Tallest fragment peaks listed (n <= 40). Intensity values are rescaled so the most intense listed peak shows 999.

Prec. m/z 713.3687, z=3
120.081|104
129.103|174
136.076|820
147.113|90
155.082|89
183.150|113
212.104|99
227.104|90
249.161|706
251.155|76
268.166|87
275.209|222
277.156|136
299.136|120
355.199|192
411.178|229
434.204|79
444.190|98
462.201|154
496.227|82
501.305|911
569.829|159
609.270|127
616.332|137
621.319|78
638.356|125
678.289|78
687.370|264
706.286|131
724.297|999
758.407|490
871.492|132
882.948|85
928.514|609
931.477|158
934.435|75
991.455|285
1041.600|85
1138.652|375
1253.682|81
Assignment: LYPGGSYFDPLGLAADPEKK (near certain)
Mods: none | Elemental formula: C100H148N22O30 | Theoretical neutral mass: 2137.0732 Da | Error: +5.2 ppm | Intensity explained: 75% | Bond coverage: 13 of 19 | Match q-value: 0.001 | Residues the ladder does not order: L1-Y2, G4-F8, P17-E18
Labelled peaks: imm. F = 120.081 | y1-H2O = 129.103 | imm. Y = 136.076 | y1 = 147.113 | internal PG = 155.082 | internal PGG = 212.104 | internal PE = 227.104 | a2 = 249.161 | y4^2 = 251.155 | internal PLG = 268.166 | y2 = 275.209 | b2 = 277.156 | internal PGGS = 299.136 | internal PEK = 355.199 | internal PGGSY = 462.201 | y4 = 501.305 | y11^2 = 569.829 | internal PGGSYF = 609.270 | y5 = 616.332 | y18^3 = 621.319 | y6 = 687.370 | y7 = 758.407 | y8 = 871.492 | y17^2 = 882.948 | y9 = 928.514 | y18^2 = 931.477 | y10 = 1041.600 | y11 = 1138.652 | y12 = 1253.682

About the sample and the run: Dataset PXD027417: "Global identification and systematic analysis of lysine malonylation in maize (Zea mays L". The sample comes from Zea mays. Sample conditions: strain: Qingnong-11; material: young leaves; time: four-leaf stage; setting: greenhouse, 25 °C; extract: anti-malonyllysine antibody enrichment of tryptic peptides. Digested with trypsin. Fragment spectra were generated by HCD and measured on Q Exactive Plus.